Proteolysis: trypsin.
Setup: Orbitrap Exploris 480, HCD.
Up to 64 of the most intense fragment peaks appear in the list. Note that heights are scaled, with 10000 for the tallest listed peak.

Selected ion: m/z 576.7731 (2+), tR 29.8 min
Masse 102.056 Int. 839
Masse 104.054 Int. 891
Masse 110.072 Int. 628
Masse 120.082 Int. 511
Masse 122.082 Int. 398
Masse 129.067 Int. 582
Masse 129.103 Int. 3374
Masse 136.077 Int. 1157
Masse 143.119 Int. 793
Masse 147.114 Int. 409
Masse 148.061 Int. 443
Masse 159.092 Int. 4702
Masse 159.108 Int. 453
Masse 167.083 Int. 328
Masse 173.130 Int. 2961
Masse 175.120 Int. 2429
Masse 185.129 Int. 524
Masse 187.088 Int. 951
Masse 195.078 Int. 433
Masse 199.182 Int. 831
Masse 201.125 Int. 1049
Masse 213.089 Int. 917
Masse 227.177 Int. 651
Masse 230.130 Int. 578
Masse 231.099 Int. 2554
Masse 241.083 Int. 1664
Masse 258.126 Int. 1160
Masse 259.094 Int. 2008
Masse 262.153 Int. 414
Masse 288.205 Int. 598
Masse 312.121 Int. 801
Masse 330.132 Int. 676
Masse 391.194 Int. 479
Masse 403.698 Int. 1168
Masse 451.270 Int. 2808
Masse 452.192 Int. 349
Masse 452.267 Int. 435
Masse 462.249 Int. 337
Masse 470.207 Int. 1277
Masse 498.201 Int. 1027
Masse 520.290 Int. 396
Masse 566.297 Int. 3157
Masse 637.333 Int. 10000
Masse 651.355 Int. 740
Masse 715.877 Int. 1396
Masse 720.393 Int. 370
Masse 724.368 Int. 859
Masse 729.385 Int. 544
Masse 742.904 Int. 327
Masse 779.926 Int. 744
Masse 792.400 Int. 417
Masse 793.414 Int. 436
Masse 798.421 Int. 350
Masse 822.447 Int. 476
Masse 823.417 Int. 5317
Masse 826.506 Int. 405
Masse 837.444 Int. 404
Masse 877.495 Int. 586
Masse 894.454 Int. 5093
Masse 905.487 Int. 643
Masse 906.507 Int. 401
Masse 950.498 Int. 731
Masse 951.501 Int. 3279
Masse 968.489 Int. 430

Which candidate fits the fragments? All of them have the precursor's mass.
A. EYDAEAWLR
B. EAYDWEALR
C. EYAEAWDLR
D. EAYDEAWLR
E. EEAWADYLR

E: EEAWADYLR.

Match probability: 99%
Peaks accounted for: 175.120 [y1], 288.205 [y2], 451.270 [y3], 566.297 [y4], 637.333 [y5], 823.417 [y6], 894.454 [y7], 259.094 [b2], 330.132 [b3], 403.698 [y6-NH3(2+)], 241.083 [b2-H2O], 312.121 [b3-H2O], 498.201 [b4-H2O], 102.056 [a1], 231.099 [a2], 230.130 [internal-AW-CO], 258.126 [internal-AW], 136.077 [Y immonium], 159.092 [W immonium]